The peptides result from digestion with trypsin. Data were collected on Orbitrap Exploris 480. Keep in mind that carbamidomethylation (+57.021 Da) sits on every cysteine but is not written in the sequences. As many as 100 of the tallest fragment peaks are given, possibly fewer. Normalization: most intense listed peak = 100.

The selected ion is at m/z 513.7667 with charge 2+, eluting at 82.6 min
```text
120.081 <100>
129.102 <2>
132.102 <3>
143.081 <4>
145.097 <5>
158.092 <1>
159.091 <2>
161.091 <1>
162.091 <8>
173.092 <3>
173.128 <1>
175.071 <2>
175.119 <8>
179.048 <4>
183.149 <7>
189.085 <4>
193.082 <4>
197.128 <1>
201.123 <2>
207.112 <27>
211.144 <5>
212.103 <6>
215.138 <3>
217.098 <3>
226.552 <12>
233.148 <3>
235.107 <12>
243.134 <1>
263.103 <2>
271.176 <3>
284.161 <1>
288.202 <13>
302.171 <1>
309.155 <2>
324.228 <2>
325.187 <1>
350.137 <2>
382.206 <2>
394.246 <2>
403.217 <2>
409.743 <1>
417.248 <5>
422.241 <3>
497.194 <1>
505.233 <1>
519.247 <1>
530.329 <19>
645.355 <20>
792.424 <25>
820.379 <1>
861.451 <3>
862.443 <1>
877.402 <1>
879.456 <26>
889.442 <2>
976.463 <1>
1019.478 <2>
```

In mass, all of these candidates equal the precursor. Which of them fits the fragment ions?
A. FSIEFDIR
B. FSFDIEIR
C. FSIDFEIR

Choose B, FSFDIEIR.

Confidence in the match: firm
Ions assigned:
120.081,imm(F)
158.092,y1-NH3+
175.119,y1+
207.112,a2+
215.138,internal IE-CO
217.098,b2-H2O+
235.107,b2+
243.134,internal IE
263.103,internal FD
271.176,y2-NH3+
288.202,y2+
350.137,internal SFD
417.248,y3+
505.233,internal FDIE
530.329,y4+
645.355,y5+
792.424,y6+
861.451,y7-H2O+
879.456,y7+